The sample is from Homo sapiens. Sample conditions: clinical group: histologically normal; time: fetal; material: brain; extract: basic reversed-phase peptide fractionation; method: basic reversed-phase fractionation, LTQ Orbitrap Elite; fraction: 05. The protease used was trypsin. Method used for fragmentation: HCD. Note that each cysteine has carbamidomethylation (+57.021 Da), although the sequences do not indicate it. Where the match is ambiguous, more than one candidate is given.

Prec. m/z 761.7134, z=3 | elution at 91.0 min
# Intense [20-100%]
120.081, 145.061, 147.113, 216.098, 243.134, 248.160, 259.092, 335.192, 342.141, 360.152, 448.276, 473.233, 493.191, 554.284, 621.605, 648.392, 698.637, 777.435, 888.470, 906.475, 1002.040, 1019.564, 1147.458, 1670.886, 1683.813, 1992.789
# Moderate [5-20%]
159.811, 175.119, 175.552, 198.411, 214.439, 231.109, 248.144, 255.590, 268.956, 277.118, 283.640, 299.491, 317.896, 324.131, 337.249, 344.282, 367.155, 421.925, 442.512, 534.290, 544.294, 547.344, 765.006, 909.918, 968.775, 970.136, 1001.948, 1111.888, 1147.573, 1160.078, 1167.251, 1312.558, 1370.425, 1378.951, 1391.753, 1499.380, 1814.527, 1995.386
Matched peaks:
- y3, 335.192
- y8, 906.475
- y4, 448.276
- y7, 777.435
- y9, 1019.564
- b3, 360.152
- imm. F, 120.081
- internal-EE, 259.092
- y1, 147.113
- y6, 648.392
- b3-H2O, 342.141
- b4, 473.233
- internal-EI, 243.134
- y2, 248.160
- b1, 145.061
- internal-SQ, 216.098
- y8-H2O, 888.470
- internal-ESFE, 493.191
- y5, 547.344
- internal-FE, 277.118
Assignment: [Carbamyl]-TSQIGESFEEILEETVISTK, very strong
Calculated mass: 2282.1166 Da; Precursor mass error: +0.8 ppm; Source protein: Alpha-internexin (INA, Q16352); Protein positions: 463-482; Protein's organism: Homo sapiens; Precursor neutral mass: 2282.118 Da